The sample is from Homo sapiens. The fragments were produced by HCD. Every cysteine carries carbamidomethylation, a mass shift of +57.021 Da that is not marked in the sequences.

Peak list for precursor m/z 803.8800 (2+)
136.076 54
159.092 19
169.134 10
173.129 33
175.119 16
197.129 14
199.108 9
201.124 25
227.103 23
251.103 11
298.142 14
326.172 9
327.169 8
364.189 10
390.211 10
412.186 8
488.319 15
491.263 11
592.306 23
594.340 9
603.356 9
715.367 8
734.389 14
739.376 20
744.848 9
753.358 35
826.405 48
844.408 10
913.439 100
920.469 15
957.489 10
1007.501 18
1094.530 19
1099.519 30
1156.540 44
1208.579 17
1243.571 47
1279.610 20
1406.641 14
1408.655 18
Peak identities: 175.119 y1 +R, 390.211 y4 +GAS, 491.263 y5 +T, 592.306 y6 +T, 739.376 y7 +F, 826.405 y8 +S, 913.439 y9 +S, 1099.519 y10 +W, 1156.540 y11 +G, 1243.571 y12 +S, 1406.641 y13 +Y, 201.124 b2 +SL, 364.189 b3 +Y, 173.129 a2, 251.103 internal YS, 136.076 imm. Y, 159.092 imm. W
Suggested sequence: SLYSGWSSFTTGASR (firm)
Modifications: none
Calculated mass: 1605.7423 Da
Precursor mass error: +1.9 ppm
Source protein: ADP-ribosylation factor GTPase-activating protein 1 (ARFGAP1, Q8N6T3)
Location: 206-220